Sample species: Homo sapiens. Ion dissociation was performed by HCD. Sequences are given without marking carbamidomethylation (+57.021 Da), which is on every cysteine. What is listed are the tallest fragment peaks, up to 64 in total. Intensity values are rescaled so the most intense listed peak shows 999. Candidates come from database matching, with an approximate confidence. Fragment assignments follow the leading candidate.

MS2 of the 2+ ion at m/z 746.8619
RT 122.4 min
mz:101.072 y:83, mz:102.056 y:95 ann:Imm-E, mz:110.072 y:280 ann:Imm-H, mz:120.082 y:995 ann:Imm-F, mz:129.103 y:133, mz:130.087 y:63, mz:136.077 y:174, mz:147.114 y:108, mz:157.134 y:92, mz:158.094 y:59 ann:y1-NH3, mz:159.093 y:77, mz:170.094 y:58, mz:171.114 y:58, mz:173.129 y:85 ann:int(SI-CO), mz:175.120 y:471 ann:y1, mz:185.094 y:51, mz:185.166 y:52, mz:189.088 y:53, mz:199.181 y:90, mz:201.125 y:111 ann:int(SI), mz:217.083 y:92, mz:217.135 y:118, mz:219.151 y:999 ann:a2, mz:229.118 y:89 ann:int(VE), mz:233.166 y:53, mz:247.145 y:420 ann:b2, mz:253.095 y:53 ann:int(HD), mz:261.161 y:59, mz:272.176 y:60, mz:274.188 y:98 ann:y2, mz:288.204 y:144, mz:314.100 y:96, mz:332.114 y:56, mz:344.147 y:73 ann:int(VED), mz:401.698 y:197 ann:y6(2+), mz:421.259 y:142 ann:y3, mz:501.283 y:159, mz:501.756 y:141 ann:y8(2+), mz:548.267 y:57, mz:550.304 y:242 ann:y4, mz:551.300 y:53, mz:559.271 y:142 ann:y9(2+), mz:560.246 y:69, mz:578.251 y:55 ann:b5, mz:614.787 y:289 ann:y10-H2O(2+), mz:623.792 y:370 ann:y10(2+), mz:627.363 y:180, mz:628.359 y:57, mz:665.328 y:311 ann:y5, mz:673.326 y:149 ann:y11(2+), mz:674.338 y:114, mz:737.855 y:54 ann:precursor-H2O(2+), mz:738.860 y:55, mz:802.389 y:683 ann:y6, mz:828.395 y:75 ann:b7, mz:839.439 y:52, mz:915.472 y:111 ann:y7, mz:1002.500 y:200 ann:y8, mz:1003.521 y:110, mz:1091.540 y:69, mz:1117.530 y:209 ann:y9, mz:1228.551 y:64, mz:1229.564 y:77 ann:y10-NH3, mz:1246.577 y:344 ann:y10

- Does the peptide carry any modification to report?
  The answer is no.

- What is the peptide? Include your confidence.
  FVEDSIHDEFVR, confident, 99%